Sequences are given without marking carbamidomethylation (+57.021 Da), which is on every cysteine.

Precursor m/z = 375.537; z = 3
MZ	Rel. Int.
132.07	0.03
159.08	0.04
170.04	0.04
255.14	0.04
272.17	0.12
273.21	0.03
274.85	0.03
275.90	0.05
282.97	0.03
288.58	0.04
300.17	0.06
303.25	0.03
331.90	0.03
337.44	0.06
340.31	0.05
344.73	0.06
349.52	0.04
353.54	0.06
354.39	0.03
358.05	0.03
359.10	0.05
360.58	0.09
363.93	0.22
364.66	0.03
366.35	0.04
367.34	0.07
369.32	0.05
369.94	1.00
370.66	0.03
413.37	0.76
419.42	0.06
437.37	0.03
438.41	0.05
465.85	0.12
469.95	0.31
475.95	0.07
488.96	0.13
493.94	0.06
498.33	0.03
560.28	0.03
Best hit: WLHKGEAQR - 99%
Mods: none; Chemical formula: C50H77N17O13; Calculated monoisotopic mass: 1123.5887 Da; Matched intensity: 53%; Bond coverage: 4 of 8; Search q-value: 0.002; Observed mass: 1123.589 Da
Assigned peaks: 560.28 is y5 | 413.37 is y7^2 | 469.95 is y8^2 | 300.17 is b2 | 437.37 is b3 | 369.94 is prec-H2O^3

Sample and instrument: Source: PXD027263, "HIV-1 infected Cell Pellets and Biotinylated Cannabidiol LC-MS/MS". Taxon: Homo sapiens. Sample details: strain: U1 (HIV-1 infected promonocytic cell line); material: cell lysate, PMA-differentiated monocyte-derived macrophages; treatment: biotinylated cannabidiol bait; extract: streptavidin pull-down, low salt wash (TNE50 + 0.1% NP40). Proteins were proteolysed with trypsin. Run on Orbitrap Fusion, fragmented with CID. Fragment m/z values are accurate only to about 0.5.